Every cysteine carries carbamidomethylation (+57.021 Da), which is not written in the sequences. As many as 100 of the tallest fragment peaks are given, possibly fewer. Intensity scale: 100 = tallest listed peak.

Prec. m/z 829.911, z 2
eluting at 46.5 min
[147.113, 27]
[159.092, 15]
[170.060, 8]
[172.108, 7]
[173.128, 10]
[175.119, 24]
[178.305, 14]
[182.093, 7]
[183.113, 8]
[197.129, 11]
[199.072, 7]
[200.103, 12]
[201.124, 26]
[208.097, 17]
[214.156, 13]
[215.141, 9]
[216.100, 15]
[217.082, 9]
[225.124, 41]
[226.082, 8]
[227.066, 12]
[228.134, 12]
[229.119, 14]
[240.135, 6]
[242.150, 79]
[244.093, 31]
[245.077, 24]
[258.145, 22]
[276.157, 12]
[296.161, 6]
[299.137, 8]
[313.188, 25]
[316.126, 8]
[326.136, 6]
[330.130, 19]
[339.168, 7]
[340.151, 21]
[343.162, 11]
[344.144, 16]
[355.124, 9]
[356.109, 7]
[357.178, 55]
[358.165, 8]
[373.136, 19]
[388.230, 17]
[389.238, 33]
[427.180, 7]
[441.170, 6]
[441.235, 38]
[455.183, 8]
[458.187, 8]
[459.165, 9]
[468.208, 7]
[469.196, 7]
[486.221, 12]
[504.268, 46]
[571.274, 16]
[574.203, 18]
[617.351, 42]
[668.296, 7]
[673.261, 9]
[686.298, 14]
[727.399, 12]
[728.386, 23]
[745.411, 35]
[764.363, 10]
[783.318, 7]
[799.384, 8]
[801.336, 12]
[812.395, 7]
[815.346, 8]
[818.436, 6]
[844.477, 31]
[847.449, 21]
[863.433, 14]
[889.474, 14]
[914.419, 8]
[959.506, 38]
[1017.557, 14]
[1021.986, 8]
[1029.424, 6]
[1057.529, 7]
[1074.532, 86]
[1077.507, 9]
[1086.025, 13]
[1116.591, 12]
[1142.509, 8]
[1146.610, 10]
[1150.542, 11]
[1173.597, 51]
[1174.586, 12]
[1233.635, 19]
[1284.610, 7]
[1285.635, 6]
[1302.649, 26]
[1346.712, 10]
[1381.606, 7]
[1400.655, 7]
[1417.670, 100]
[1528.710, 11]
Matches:
* LQDEVDDVQLN[+0.9840]LEK | very high
Elemental formula: C70H115N17O29; Theoretical neutral mass: 1657.8047 Da; Matched intensity: 64%; Bond coverage: 12 of 13; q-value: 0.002; Precursor neutral mass: 1657.807 Da
Fragment annotation: {"147.113": "y1", "201.124": "int(EV-CO)", "214.156": "a2", "216.100": "int(QD-CO)", "217.082": "int(DE-CO)", "225.124": "b2-NH3", "227.066": "int(DE-H2O)", "228.134": "int(VQ)", "229.119": "int(EV)", "242.150": "b2", "244.093": "int(QD)", "245.077": "int(DE)", "258.145": "y2-H2O", "276.157": "y2", "326.136": "int(DEV-H2O)", "330.130": "int(VDD)", "339.168": "b3-H2O", "340.151": "b3-NH3", "343.162": "int(DVQ)", "344.144": "int(DEV)", "355.124": "int(QDE-H2O)", "357.178": "b3", "373.136": "int(QDE)", "389.238": "y3", "458.187": "int(DDVQ)", "468.208": "b4-H2O", "469.196": "b4-NH3", "486.221": "b4", "504.268": "y4", "617.351": "y5", "727.399": "y6-H2O", "728.386": "y6-NH3", "745.411": "y6", "764.363": "y13-H2O 2+", "815.346": "b7", "844.477": "y7", "914.419": "b8", "959.506": "y8", "1074.532": "y9", "1173.597": "y10", "1302.649": "y11", "1400.655": "y12-NH3", "1417.670": "y12", "1528.710": "y13-NH3"}

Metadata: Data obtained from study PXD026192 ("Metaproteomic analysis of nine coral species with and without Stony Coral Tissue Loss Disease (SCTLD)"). Proteins were proteolysed with trypsin. These spectra were measured on Orbitrap Fusion Lumos.